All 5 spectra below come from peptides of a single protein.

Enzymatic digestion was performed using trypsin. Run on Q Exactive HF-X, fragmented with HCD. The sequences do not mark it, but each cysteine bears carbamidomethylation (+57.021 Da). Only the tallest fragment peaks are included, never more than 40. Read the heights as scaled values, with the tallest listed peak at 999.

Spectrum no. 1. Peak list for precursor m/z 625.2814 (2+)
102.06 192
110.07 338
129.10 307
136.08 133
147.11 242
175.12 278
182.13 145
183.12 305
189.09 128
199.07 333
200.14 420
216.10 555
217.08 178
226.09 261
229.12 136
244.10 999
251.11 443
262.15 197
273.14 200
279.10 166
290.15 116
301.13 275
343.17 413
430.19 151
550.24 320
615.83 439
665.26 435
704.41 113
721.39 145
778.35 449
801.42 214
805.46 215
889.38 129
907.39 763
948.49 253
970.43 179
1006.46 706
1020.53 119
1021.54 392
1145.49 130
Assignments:
ion	m/z
y1	175.12
y2	290.15
y4	550.24
y5	665.26
y6	778.35
y7	907.39
y8	1006.46
b2	244.10
b3	343.17
y7-H2O	889.38
b2-H2O	226.09
a2	216.10
internal-EV	229.12
imm(E)	102.06
Proposed peptide: NEVEIDMEDR
Assignment confidence: 99%

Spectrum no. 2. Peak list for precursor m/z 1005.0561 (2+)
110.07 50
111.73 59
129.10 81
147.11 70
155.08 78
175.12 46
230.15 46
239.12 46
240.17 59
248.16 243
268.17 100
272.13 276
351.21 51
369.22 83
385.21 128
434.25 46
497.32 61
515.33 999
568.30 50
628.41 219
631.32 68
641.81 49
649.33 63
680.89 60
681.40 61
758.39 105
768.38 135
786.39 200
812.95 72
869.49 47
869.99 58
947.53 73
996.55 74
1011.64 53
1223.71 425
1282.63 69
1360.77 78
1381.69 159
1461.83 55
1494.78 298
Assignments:
ion	m/z
y1	147.11
y2	248.16
y5	515.33
y6	628.41
y10	1011.64
y12	1223.71
y13	1360.77
y13(2+)	680.89
y14	1461.83
y15(2+)	812.95
y16(2+)	869.49
y18(2+)	947.53
b3	272.13
b4	385.21
b6	649.33
b7	786.39
b12	1282.63
b12(2+)	641.81
b13	1381.69
b14	1494.78
y1-H2O	129.10
y2-H2O	230.15
y5-H2O	497.32
b6-H2O	631.32
b7-H2O	768.38
a7	758.39
precursor-NH3(2+)	996.55
internal-PG	155.08
internal-TH	239.12
internal-LPG	268.17
internal-PGIT	369.22
imm(H)	110.07
y13(2+) 13C	681.40
y16(2+) 13C	869.99
Proposed peptide: DGVIYTHPDGNLVLPGITK
Assignment confidence: 99%

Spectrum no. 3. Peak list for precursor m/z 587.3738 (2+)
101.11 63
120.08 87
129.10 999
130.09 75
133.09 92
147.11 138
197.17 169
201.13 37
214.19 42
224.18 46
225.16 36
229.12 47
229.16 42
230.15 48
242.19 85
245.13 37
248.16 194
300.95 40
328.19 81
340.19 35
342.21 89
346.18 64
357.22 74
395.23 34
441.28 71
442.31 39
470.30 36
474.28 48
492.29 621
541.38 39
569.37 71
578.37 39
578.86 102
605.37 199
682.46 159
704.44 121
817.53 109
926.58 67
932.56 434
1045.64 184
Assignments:
ion	m/z
y1	147.11
y2	248.16
y3	395.23
y4	492.29
y5	605.37
y6	704.44
y7	817.53
y8	932.56
y9	1045.64
b2	242.19
b3	357.22
b4	470.30
b5	569.37
b6	682.46
b8	926.58
y1-H2O	129.10
y1-NH3	130.09
y2-H2O	230.15
y4-H2O	474.28
b2-H2O	224.18
b2-NH3	225.16
b3-NH3	340.19
a1	101.11
a2	214.19
a4	442.31
a5	541.38
precursor-H2O(2+)	578.37
precursor-NH3(2+)	578.86
internal-ID-CO	201.13
internal-ID	229.12
internal-PF	245.13
internal-DLV	328.19
internal-IDL	342.21
internal-PFT	346.18
internal-IDLV	441.28
imm(F)	120.08
Proposed peptide: KIDLVLPFTK
Assignment confidence: 99%

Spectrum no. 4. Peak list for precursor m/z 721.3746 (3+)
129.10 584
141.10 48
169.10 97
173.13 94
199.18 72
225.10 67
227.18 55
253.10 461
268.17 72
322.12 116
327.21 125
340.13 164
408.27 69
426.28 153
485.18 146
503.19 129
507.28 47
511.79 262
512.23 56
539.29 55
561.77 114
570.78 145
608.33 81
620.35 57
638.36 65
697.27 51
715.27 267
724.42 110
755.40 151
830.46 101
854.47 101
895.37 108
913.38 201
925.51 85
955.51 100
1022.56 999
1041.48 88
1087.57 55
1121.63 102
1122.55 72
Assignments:
ion	m/z
y5	507.28
y6	608.33
y7	755.40
y8	854.47
y9	925.51
y10	1022.56
y10(2+)	511.79
y11	1121.63
y14(2+)	724.42
y16(2+)	830.46
y18(2+)	955.51
b2	253.10
b3	340.13
b4	503.19
b6	715.27
b8	913.38
b9	1041.48
b10(2+)	570.78
y1-H2O	129.10
b3-H2O	322.12
b4-H2O	485.18
b6-H2O	697.27
b8-H2O	895.37
b9-H2O(2+)	512.23
b10-H2O(2+)	561.77
a2	225.10
internal-PA-CO	141.10
internal-PA	169.10
internal-VPA	268.17
internal-PTK	327.21
internal-PTKV	426.28
internal-PDPTK	539.29
internal-PDPTKV	638.36
Proposed peptide: DHSYPDPTKVPAVFTASTTK
Assignment confidence: 99%

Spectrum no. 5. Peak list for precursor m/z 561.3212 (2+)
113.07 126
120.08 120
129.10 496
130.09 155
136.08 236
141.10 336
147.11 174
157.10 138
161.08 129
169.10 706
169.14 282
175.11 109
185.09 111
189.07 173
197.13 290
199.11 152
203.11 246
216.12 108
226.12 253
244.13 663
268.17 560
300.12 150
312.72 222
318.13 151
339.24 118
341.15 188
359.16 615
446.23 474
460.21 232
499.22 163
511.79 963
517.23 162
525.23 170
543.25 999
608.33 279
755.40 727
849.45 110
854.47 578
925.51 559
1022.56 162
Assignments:
ion	m/z
y1	147.11
y6	608.33
y7	755.40
y8	854.47
y9	925.51
y10	1022.56
y10(2+)	511.79
b2	197.13
b3	268.17
y1-H2O	129.10
y1-NH3	130.09
a2	169.14
imm(F)	120.08
Proposed peptide: VPAVFTASTTK
Assignment confidence: 99%

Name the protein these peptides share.
D-alanine aminotransferase (dat, A0A7Z8CYZ4, Carnobacterium divergens).

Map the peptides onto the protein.
NEVEIDMEDR (13-22), KIDLVLPFTK (57-66), DHSYPDPTKVPAVFTASTTK (100-119), VPAVFTASTTK (109-119), DGVIYTHPDGNLVLPGITK (190-208).

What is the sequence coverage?
They account for 59 of the protein's 286 residues (21%).